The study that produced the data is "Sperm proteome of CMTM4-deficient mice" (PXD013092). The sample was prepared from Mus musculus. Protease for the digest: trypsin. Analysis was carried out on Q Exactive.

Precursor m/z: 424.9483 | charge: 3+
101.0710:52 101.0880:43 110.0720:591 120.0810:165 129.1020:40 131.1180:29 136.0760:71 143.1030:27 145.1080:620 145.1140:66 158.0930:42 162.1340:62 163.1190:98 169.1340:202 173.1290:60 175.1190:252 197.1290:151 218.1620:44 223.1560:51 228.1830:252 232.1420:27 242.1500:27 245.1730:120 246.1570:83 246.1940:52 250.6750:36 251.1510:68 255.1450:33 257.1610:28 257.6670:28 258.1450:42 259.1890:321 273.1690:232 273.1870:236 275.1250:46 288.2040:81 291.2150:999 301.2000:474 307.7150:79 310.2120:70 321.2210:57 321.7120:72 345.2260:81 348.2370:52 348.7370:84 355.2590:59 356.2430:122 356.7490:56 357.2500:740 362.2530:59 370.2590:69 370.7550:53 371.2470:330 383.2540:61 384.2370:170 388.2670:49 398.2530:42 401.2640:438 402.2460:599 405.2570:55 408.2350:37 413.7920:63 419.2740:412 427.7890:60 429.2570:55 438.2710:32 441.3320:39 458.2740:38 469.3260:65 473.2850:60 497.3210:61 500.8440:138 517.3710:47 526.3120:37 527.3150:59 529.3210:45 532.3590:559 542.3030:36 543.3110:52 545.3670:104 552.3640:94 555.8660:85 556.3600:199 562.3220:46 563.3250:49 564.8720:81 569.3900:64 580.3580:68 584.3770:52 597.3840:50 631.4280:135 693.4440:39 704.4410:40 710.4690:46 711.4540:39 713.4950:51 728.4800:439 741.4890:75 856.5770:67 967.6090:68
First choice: (+144.10)-QK(+144.10)PVLQK(+144.10)
Match confidence: very high
Modified residues: an iTRAQ 4-plex tag on the N-terminus, an iTRAQ 4-plex tag on K2 and an iTRAQ 4-plex tag on K7 | Chemical formula: C50[13C]9H105N14[15N]3O13 | Calculated mass: 1271.8291 Da | Error: -4.7 ppm | Share of listed intensity explained: 45% | Bond coverage: 6 of 6 | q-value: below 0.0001
Matched peaks:
Imm-Q: 101.0710
intact tag: 145.1080
a1: 245.1730
b1: 273.1690
b2²⁺: 273.1870
y1: 291.2150
int. PVL: 310.2120
b3²⁺: 321.7120
b4²⁺: 371.2470
y2-H2O: 401.2640
y2-NH3: 402.2460
y2: 419.2740
b5²⁺: 427.7890
int. PVLQ: 438.2710
int. K(+144.10)PV: 469.3260
y6²⁺: 500.8440
a2: 517.3710
y3: 532.3590
b2: 545.3670
y4: 631.4280
y5-NH3: 711.4540
a4: 713.4950
y5: 728.4800
b4: 741.4890